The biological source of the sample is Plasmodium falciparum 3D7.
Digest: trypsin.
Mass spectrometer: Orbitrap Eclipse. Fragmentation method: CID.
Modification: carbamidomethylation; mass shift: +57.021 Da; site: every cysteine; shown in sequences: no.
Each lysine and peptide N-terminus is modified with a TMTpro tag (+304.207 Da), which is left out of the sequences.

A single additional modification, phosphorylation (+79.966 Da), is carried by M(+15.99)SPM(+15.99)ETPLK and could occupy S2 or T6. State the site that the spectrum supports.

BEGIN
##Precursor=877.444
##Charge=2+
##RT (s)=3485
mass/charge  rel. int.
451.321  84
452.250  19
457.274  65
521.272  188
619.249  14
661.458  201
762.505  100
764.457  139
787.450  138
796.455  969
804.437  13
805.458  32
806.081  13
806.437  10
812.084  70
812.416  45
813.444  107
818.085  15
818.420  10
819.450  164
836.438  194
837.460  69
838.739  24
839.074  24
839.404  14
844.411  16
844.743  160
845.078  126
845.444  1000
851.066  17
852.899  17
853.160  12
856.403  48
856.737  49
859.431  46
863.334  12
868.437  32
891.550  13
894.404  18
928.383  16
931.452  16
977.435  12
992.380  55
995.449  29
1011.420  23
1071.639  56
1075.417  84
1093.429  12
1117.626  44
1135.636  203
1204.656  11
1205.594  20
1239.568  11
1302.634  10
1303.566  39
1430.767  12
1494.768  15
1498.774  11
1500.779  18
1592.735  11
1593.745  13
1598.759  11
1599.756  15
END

Modification site S2, peptide M(+15.99)S(+79.97)PM(+15.99)ETPLK. It is S2, and not T6, that fits y4 at 762.505, b5 at 992.380 and y7 at 1135.636.

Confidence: 99%
Assigned peaks:
| m/z | ion |
|---|---|
| 451.321 | y1 |
| 452.250 | b1 |
| 521.272 | b2-H3PO4 |
| 619.249 | b2 |
| 661.458 | y3 |
| 762.505 | y4 |
| 845.444 | prec-CH4SO²⁺ |
| 863.334 | b4 |
| 868.437 | prec-H2O²⁺ |
| 891.550 | y5 |
| 894.404 | b5-H3PO4 |
| 928.383 | b5-CH4SO |
| 992.380 | b5 |
| 995.449 | b6-H3PO4 |
| 1071.639 | y7-CH4SO |
| 1075.417 | b6-H2O |
| 1093.429 | b6 |
| 1117.626 | y7-H2O |
| 1135.636 | y7 |
| 1204.656 | y8-H3PO4 |
| 1205.594 | b8-H3PO4 |
| 1239.568 | b8-CH4SO |
| 1302.634 | y8 |
| 1303.566 | b8 |